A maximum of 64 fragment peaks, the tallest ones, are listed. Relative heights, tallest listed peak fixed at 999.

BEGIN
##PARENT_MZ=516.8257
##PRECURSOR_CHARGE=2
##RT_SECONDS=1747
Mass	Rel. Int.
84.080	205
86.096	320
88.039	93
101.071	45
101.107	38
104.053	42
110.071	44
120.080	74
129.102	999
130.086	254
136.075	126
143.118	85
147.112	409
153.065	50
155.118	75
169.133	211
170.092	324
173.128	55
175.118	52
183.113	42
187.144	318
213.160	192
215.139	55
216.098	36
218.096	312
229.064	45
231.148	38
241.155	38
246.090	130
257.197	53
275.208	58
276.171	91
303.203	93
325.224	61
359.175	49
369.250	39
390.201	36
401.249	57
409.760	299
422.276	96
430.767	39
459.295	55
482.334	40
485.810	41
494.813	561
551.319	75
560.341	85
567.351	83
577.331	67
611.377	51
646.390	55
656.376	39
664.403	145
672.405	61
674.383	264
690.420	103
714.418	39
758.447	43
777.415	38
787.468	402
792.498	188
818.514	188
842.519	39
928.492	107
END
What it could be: {"(+26)-TIKLEFKK": "likely"}
Observed mass: 1031.637 Da
Annotation: 129.102 [y1-H2O], 147.112 [y1], 86.096 [imm L/I], 130.086 [y1-NH3], 84.080 [imm K-NH3], 213.160 [a2], 792.498 [y6], 664.403 [y5], 422.276 [y3], 551.319 [y4], 120.080 [imm F], 275.208 [y2], 646.390 [y5-H2O], 257.197 [y2-H2O], 611.377 [b5], 758.447 [b6], 482.334 [b4], 369.250 [b3], 101.107 [imm K], 241.155 [b2], 390.201 [internal LEF]

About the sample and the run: Species: Prevotella intermedia ATCC 25611 = DSM 20706. Experimental condition: strain: ATCC 25611; medium: brain-heart infusion and tryptic soy broth with hemin, vitamin K and cysteine; time: 24 h growth. Digested with trypsin. Measurements were performed with Orbitrap Fusion Lumos as the instrument.